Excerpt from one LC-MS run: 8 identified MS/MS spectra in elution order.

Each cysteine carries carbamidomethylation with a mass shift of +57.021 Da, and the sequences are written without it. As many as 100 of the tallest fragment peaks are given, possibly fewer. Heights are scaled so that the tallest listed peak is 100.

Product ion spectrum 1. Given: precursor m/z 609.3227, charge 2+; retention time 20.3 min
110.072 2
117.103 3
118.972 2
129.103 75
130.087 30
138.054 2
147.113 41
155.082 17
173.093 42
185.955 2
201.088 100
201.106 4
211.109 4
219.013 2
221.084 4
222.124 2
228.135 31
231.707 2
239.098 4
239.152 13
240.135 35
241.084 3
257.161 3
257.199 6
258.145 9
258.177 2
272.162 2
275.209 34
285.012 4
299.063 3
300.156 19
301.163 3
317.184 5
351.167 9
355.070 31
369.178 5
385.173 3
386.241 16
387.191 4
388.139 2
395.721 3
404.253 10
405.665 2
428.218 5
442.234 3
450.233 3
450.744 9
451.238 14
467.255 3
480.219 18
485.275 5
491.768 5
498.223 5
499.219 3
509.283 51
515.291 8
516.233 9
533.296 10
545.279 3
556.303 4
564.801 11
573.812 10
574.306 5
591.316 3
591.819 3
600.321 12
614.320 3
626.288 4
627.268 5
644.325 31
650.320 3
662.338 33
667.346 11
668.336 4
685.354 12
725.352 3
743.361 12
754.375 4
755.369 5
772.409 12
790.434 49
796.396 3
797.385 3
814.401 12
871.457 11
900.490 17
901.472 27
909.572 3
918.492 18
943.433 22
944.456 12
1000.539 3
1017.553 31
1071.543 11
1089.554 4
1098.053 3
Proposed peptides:
1) AEVQKEEEKK, probability 0.99
Mass error: +0.8 ppm
Organism: Homo sapiens
Precursor neutral mass: 1216.631 Da
Order not fixed by the main ion series: none
Labelled peaks: 129.103 (y1-H2O), 130.087 (y1-NH3), 147.113 (y1), 173.093 (a2), 201.088 (b2), 228.135 (int(VQ)), 240.135 (int(KE-H2O)), 257.161 (int(QK)), 257.199 (y2-H2O), 258.145 (int(KE)), 258.177 (y2-NH3), 272.162 (a3), 275.209 (y2), 300.156 (b3), 369.178 (int(KEE-H2O)), 386.241 (y3-H2O), 387.191 (int(KEE)), 388.139 (int(EEE)), 395.721 (y6++), 404.253 (y3), 428.218 (b4), 450.744 (y7-H2O++), 451.238 (y7-NH3++), 485.275 (int(EVQK)), 509.283 (y8++), 515.291 (y4-H2O), 516.233 (int(KEEE)), 533.296 (y4), 556.303 (b5), 564.801 (y9-H2O++), 573.812 (y9++), 600.321 (p-H2O++), 644.325 (y5-H2O), 662.338 (y5), 667.346 (b6-H2O), 668.336 (b6-NH3), 685.354 (b6), 772.409 (y6-H2O), 790.434 (y6), 796.396 (b7-H2O), 814.401 (b7), 900.490 (y7-H2O), 901.472 (y7-NH3), 918.492 (y7), 943.433 (b8), 1000.539 (y8-NH3), 1017.553 (y8), 1071.543 (b9)

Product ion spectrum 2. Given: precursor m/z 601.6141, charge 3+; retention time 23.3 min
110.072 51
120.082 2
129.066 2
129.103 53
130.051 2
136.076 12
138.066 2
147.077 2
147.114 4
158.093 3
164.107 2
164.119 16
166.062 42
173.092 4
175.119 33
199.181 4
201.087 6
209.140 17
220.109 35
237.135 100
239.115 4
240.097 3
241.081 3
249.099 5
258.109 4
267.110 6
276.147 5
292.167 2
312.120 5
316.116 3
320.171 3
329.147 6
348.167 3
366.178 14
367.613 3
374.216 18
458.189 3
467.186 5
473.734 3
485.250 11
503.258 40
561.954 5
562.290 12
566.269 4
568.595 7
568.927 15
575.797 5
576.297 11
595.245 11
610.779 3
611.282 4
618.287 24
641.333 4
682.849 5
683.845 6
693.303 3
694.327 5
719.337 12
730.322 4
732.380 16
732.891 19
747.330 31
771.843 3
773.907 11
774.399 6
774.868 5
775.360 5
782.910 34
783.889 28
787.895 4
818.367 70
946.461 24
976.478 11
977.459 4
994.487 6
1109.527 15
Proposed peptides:
1) VHEAEQYKAEDEAQR, probability 0.99
Mass error: -1.5 ppm
Organism: Homo sapiens
Precursor neutral mass: 1801.820 Da
Order not fixed by the main ion series: A4-Q6, A13-Q14
Labelled peaks: 110.072 (H immonium), 136.076 (Y immonium), 158.093 (y1-NH3), 173.092 (int(EA-CO)), 175.119 (y1), 201.087 (int(EA)), 209.140 (a2), 237.135 (b2), 239.115 (int(HE-CO)), 240.097 (int(EQ-H2O)), 249.099 (int(HE-H2O)), 258.109 (int(EQ)), 267.110 (int(HE)), 292.167 (int(YK)), 316.116 (int(AED)), 329.147 (int(AEQ)), 348.167 (b3-H2O), 366.178 (b3), 374.216 (y3), 458.189 (int(EAEQ)), 473.734 (y8++), 485.250 (y4-H2O), 503.258 (y4), 568.595 (y14+++), 610.779 (y10-NH3++), 611.282 (y10-NH3++ isotope), 618.287 (y5), 719.337 (y12++), 747.330 (y6), 818.367 (y7), 946.461 (y8), 1109.527 (y9)

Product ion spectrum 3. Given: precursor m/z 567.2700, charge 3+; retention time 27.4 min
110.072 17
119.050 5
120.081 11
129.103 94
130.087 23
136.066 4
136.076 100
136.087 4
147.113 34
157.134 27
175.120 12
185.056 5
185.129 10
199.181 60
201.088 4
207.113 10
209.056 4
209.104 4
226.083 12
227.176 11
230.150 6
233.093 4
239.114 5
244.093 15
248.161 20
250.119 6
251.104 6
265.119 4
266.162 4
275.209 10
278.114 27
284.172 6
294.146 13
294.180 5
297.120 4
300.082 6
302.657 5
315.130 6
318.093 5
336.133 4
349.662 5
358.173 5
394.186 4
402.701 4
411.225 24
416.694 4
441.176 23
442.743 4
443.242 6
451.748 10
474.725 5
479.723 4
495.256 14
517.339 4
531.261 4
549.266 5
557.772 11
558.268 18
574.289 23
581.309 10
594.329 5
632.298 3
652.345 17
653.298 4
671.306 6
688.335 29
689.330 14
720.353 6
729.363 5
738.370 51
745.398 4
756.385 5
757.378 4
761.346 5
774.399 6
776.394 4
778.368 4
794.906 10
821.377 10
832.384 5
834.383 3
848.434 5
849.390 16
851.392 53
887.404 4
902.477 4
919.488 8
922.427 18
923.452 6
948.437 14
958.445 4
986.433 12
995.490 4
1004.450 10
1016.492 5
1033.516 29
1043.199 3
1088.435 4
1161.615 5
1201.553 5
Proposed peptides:
1) KKDYNEAYNYYTK, probability 0.99
Mass error: -0.5 ppm
Organism: Homo sapiens
Precursor neutral mass: 1698.788 Da
Order not fixed by the main ion series: D3-E6
Labelled peaks: 129.103 (b2++), 130.087 (y1-NH3), 136.076 (Y immonium), 147.113 (y1), 230.150 (y2-H2O), 248.161 (y2), 297.120 (int(NEA-H2O)), 315.130 (int(NEA)), 411.225 (y3), 416.694 (b7-NH3++), 441.176 (int(YNY)), 574.289 (y4), 671.306 (y5-NH3), 688.335 (y5), 761.346 (b6-NH3), 778.368 (b6), 832.384 (b7-NH3), 851.392 (y6), 922.427 (y7)

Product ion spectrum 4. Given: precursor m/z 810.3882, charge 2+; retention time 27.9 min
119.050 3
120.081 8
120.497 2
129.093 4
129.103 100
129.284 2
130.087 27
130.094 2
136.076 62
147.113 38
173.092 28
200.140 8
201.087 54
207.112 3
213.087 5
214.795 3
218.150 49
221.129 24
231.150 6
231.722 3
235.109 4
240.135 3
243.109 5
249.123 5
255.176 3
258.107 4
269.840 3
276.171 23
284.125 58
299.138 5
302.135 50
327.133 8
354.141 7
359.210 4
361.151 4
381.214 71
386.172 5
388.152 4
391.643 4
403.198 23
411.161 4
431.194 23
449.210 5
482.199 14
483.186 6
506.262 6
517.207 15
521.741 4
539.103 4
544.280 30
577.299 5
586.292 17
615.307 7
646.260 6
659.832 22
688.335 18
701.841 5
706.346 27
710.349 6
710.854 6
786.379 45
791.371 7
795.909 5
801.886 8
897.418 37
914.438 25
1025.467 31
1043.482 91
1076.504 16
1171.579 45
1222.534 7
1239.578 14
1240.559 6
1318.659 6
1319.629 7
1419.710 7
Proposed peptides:
1) AETFKEQGNAYYAK, probability 0.99
Mass error: -0.5 ppm
Organism: Homo sapiens
Precursor neutral mass: 1618.762 Da
Order not fixed by the main ion series: A1-E2, G8-A10
Labelled peaks: 120.081 (F immonium), 129.103 (y1-H2O), 130.087 (y1-NH3), 136.076 (Y immonium), 147.113 (y1), 173.092 (a2), 200.140 (y2-H2O), 201.087 (b2), 207.112 (int(AY-CO)), 218.150 (y2), 221.129 (int(TF-CO)), 235.109 (int(AY)), 243.109 (int(GNA)), 249.123 (int(TF)), 258.107 (int(EQ)), 276.171 (int(FK)), 284.125 (b3-H2O), 299.138 (int(YY-CO)), 302.135 (b3), 327.133 (int(YY)), 381.214 (y3), 431.194 (b4-H2O), 449.210 (b4), 506.262 (int(ETFK)), 544.280 (y4), 577.299 (b5), 586.292 (y10++), 659.832 (y11++), 688.335 (b6-H2O), 701.841 (y12-NH3++), 706.346 (b6), 710.349 (y12++), 710.854 (y12++ isotope), 786.379 (y7), 801.886 (p-NH3++), 897.418 (y8-NH3), 914.438 (y8), 1025.467 (y9-H2O), 1043.482 (y9), 1076.504 (b10), 1171.579 (y10), 1222.534 (b11-NH3), 1239.578 (b11), 1318.659 (y11)

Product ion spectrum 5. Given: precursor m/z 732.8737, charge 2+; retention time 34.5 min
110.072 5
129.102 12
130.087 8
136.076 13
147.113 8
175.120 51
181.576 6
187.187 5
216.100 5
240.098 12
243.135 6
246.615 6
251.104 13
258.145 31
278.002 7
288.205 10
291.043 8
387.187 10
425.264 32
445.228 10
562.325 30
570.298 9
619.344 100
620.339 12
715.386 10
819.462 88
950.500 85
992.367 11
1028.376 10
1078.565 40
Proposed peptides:
1) SGLEQMSIGHHIR, probability 0.99
Mass error: +1.7 ppm
Organism: Homo sapiens
Precursor neutral mass: 1463.733 Da
Order not fixed by the main ion series: S1-L3, S7-I8
Labelled peaks: 110.072 (H immonium), 175.120 (y1), 243.135 (int(LE)), 258.145 (b3), 288.205 (y2), 387.187 (b4), 425.264 (y3), 562.325 (y4), 619.344 (y5), 819.462 (y7), 950.500 (y8), 1078.565 (y9)

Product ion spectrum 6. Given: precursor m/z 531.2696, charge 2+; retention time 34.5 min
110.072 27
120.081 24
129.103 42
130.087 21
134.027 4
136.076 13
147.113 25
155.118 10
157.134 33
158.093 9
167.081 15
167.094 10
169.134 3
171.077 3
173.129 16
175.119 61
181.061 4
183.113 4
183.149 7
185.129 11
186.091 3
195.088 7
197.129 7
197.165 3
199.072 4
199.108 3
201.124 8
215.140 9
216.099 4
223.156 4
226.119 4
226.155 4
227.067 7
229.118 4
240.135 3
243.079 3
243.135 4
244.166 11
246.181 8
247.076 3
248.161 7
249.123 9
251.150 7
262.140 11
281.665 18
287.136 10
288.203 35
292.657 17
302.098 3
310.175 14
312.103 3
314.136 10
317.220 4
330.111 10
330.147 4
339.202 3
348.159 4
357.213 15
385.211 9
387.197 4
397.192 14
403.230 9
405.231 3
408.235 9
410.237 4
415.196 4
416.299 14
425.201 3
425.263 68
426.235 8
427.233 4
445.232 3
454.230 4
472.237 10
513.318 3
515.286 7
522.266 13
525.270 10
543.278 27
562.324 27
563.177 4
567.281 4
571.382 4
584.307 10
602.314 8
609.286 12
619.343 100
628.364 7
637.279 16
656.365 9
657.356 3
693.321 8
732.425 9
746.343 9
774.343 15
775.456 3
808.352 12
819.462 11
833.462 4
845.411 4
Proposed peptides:
1) (pyro)-QMSIGHHIR, probability 0.99
Mass error: +1.0 ppm
Organism: Homo sapiens
Precursor neutral mass: 1060.525 Da
Order not fixed by the main ion series: Q1-M2
Labelled peaks: 110.072 (H immonium), 158.093 (y1-NH3), 167.094 (int(GH-CO)), 173.129 (int(SI-CO)), 175.119 (y1), 183.113 (int(SI-H2O)), 195.088 (int(GH)), 201.124 (int(SI)), 223.156 (int(HI-CO)), 243.079 (b2), 251.150 (int(HI)), 281.665 (y4++), 288.203 (y2), 310.175 (y5++), 312.103 (b3-H2O), 330.111 (b3), 408.235 (y3-NH3), 410.237 (y7++), 425.263 (y3), 445.232 (int(IGHH)), 522.266 (p-H2O++), 562.324 (y4), 602.314 (y5-NH3), 609.286 (a6), 619.343 (y5), 637.279 (b6), 732.425 (y6), 746.343 (a7), 774.343 (b7), 819.462 (y7)

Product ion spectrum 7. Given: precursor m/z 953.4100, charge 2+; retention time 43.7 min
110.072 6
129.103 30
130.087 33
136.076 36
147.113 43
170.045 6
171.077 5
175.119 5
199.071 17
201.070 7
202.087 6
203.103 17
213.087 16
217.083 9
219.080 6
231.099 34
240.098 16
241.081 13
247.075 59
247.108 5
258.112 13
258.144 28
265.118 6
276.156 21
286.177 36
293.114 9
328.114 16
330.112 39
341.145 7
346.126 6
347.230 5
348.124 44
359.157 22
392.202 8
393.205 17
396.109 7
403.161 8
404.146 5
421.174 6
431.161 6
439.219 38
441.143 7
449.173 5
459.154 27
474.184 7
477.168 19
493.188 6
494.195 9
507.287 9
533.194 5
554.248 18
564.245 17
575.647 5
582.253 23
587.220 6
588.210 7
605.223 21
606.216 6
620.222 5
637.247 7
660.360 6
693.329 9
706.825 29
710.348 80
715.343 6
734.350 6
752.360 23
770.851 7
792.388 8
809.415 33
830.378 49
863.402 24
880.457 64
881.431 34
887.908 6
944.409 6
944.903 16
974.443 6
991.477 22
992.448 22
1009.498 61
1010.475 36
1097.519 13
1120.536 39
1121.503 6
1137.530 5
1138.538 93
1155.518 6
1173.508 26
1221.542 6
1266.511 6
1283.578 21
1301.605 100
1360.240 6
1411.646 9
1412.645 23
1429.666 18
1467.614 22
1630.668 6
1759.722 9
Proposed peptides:
1) MDTEQYEEAVRDYEK, probability 0.99
Mass error: -2.3 ppm
Organism: Homo sapiens
Precursor neutral mass: 1904.805 Da
Order not fixed by the main ion series: none
Labelled peaks: 129.103 (y1-H2O), 130.087 (y1-NH3), 136.076 (Y immonium), 147.113 (y1), 199.071 (int(DT-H2O)), 203.103 (int(TE-CO)), 213.087 (int(TE-H2O)), 217.083 (int(DT)), 219.080 (a2), 231.099 (int(TE)), 247.075 (b2), 258.144 (y2-H2O), 265.118 (int(YE-CO)), 276.156 (y2), 293.114 (int(YE)), 328.114 (int(DTE-H2O)), 330.112 (b3-H2O), 341.145 (int(TEQ-H2O)), 346.126 (int(DTE)), 348.124 (b3), 359.157 (int(TEQ)), 403.161 (int(EQY-H2O)), 421.174 (int(EQY)), 439.219 (y3), 449.173 (a4), 459.154 (b4-H2O), 474.184 (int(DTEQ)), 477.168 (b4), 554.248 (y4), 564.245 (int(RDYE)), 587.220 (b5-H2O), 605.223 (b5), 693.329 (y5-NH3), 706.825 (y11-NH3++), 710.348 (y5), 715.343 (y11++), 770.851 (y12-H2O++), 792.388 (y6-NH3), 809.415 (y6), 830.378 (y13++), 880.457 (y7), 887.908 (y14++), 944.409 (p-H2O++), 944.903 (p-NH3++), 991.477 (y8-H2O), 1009.498 (y8), 1120.536 (y9-H2O), 1121.503 (y9-NH3), 1138.538 (y9), 1283.578 (y10-H2O), 1301.605 (y10), 1411.646 (y11-H2O), 1412.645 (y11-NH3), 1429.666 (y11), 1467.614 (b12), 1630.668 (b13), 1759.722 (b14)

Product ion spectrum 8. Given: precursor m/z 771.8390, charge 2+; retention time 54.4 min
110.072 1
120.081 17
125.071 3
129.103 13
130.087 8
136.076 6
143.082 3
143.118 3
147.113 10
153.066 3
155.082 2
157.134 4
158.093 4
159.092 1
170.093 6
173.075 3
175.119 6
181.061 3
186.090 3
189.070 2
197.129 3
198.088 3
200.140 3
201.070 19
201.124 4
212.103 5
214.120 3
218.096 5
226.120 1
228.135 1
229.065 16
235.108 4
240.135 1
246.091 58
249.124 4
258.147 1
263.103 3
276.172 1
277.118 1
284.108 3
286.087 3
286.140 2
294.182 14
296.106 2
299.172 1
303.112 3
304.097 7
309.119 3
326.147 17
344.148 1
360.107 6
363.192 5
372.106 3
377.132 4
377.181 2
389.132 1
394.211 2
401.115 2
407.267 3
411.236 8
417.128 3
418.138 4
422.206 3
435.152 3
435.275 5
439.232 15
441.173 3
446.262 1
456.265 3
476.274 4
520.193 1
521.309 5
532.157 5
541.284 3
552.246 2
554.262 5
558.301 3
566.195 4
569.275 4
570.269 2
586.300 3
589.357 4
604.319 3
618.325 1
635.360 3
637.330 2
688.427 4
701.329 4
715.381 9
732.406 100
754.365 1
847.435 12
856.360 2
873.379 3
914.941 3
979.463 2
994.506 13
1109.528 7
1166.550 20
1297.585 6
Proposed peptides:
1) MNMGDFDPNNIFK, probability 0.99
Mass error: -0.5 ppm
Organism: Homo sapiens
Precursor neutral mass: 1541.663 Da
Order not fixed by the main ion series: M1-N2, P8-N9
Labelled peaks: 120.081 (F immonium), 129.103 (y1-H2O), 130.087 (y1-NH3), 147.113 (y1), 189.070 (int(MG)), 200.140 (int(NI-CO)), 212.103 (int(PN)), 218.096 (a2), 228.135 (int(NI)), 229.065 (b2-NH3), 235.108 (int(DF-CO)), 246.091 (b2), 263.103 (int(DF)), 276.172 (y2-H2O), 294.182 (y2), 303.112 (int(NMG)), 304.097 (int(MGD)), 326.147 (int(PNN)), 360.107 (b3-NH3), 377.132 (b3), 407.267 (y3), 417.128 (b4-NH3), 418.138 (int(NMGD)), 435.152 (int(GDFD)), 439.232 (int(PNNI)), 441.173 (int(DPNN)), 521.309 (y4), 532.157 (b5-NH3), 586.300 (int(PNNIF)), 618.325 (y5-NH3), 715.381 (y6-NH3), 732.406 (y6), 847.435 (y7), 994.506 (y8), 1109.528 (y9), 1166.550 (y10), 1297.585 (y11)

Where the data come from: The specimen is from Homo sapiens. Precursor fragmentation: HCD.